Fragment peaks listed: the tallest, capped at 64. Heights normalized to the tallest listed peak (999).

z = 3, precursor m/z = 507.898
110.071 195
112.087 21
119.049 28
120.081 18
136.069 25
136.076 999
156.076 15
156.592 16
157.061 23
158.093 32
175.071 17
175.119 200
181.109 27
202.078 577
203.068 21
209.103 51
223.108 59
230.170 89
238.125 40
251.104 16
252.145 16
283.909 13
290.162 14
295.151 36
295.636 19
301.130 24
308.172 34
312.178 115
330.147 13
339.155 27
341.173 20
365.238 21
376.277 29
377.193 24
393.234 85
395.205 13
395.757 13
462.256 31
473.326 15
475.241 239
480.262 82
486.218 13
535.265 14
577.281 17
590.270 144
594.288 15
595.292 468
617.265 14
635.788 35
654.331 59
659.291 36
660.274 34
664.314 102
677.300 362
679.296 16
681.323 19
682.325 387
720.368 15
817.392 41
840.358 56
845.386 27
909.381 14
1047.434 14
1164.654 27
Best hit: (+229.16)-YSDSYSDYHR (0.99)
Modified residues: a TMT 6/10/11-plex tag on the N-terminus | Elemental formula: C64[13C]4H93N16[15N]O23 | Theoretical neutral mass: 1520.6735 Da | Explained intensity: 78% | Bond coverage: 9 of 9 | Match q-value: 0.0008 | Protein match: Uncharacterized protein (EU348_19720, A0A411DSD9) | Neutral mass: 1520.672 Da | Stretches of unproven order: none
Assignments: 110.071 [H immonium] | 112.087 [R-NH3 immonium] | 136.076 [Y immonium] | 156.592 [y2++] | 158.093 [y1-NH3] | 175.071 [internal-SD-CO] | 175.119 [y1] | 203.068 [internal-SD] | 223.108 [internal-SY-CO] | 230.170 [intact tag] | 238.125 [y3++] | 251.104 [internal-SY] | 295.151 [y2-NH3] | 295.636 [y4++] | 301.130 [internal-YH] | 312.178 [y2] | 330.147 [y5-H2O++] | 339.155 [y5++] | 365.238 [a1] | 393.234 [b1] | 462.256 [b2-H2O] | 475.241 [y3] | 480.262 [b2] | 577.281 [b3-H2O] | 590.270 [y4] | 595.292 [b3] | 654.331 [a4] | 659.291 [y5-H2O] | 660.274 [y5-NH3] | 664.314 [b4-H2O] | 677.300 [y5] | 682.325 [b4] | 817.392 [a5] | 840.358 [y6] | 845.386 [b5] | 909.381 [y7-H2O]

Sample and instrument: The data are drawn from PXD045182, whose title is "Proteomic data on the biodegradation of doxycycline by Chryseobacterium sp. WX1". Taxon: Chryseobacterium sp. P567. The sample: strain: WX1; material: cells; time: 24 h; medium: doxycycline degradation medium. Peptides were produced with trypsin as the protease. The measurements used Orbitrap Exploris 480 as the mass spectrometer and HCD for fragmentation.